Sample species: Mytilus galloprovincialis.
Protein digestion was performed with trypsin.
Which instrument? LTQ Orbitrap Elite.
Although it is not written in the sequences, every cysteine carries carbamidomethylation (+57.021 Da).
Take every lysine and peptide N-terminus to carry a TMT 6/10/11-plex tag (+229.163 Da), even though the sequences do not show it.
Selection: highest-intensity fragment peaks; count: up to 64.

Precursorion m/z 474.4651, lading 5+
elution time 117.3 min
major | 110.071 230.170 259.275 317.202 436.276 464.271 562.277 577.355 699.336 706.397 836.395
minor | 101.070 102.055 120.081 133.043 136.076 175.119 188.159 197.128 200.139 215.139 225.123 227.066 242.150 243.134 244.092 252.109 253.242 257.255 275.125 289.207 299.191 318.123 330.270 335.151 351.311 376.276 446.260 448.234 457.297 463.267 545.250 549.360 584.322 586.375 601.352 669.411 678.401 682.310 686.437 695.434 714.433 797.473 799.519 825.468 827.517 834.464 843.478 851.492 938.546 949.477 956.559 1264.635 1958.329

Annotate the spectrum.
y1 175.119
y2 335.151
y3 448.234
y4 562.277
y5 699.336
y6 836.395
y7 949.477
b1 317.202
b2 464.271
b3 577.355
b4 706.397
y2-NH3 318.123
y4-NH3 545.250
y5-NH3 682.310
b2-H2O 446.260
a1 289.207
a2 436.276
a3 549.360
a4 678.401
int(IE-CO) 215.139
int(IE-H2O) 225.123
int(LQ) 242.150
int(IE) 243.134
int(QD) 244.092
int(HN) 252.109
int(HH) 275.125
int(DKL) 586.375
int(QDK) 601.352
int(LQDK) 714.433
immonium Q 101.070
immonium E 102.055
immonium H 110.071
immonium F 120.081
immonium C(cam) 133.043
tag ion 230.170

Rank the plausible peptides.
SFIELQDKLHHNLCR - near certain

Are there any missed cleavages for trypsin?
Cleavage did not occur after K8; the total is 1.

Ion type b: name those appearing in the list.
b1, b2, b3 and b4.

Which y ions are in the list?
y1, y2, y3, y4, y5, y6 and y7.

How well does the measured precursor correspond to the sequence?
The m/z calculates to 474.4650, so the error is +0.2 ppm.